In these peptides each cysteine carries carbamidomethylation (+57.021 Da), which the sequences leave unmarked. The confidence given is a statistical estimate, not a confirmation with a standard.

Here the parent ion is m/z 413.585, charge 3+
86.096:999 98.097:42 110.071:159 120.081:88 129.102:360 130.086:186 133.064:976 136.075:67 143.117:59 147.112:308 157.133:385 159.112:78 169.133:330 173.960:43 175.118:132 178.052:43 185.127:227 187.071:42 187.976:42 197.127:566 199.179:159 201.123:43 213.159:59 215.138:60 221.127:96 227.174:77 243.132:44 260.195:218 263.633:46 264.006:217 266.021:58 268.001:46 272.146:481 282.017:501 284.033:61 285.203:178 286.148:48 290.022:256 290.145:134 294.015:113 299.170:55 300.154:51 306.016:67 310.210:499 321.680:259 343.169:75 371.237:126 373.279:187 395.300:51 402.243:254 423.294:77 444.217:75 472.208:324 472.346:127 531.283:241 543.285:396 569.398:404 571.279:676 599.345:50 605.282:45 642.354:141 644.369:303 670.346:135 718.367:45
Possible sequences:
1. ADREVVPVLLK: 99%
PTMs: none; Calculated mass: 1237.7394 Da; Backbone bonds with an ion: 9 of 10; Protein match: Gamma-glutamyl phosphate reductase (proA, A0A0K2GFW8); Taxon: Nitrospira moscoviensis; Residues the ladder does not order: A1-D2
Labelled peaks: 86.10 -> Imm-L/I, 129.10 -> y(1)-H2O, 130.09 -> y(1)-NH3, 147.11 -> y(1), 187.07 -> b(2), 260.20 -> y(2), 285.20 -> y(5)(2+), 310.21 -> internal PVL, 343.17 -> b(3), 373.28 -> y(3), 423.29 -> internal PVLL, 444.22 -> a(4), 472.21 -> b(4), 472.35 -> y(4), 543.29 -> a(5), 569.40 -> y(5), 571.28 -> b(5), 642.35 -> a(6), 670.35 -> b(6)

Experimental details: This one is from Nitrospira moscoviensis. Sample conditions: run type: fraction series; strain: M-1; genome: NZ_CP011801.1; material: cells; medium: NOB mineral salts medium with nitrite; setting: membrane bioreactor, steady state; extract: soluble protein fraction, high pH reversed-phase fractionated; fraction: high pH fraction 4. Peptides were generated by digestion with trypsin. The instrument in this experiment was Q Exactive.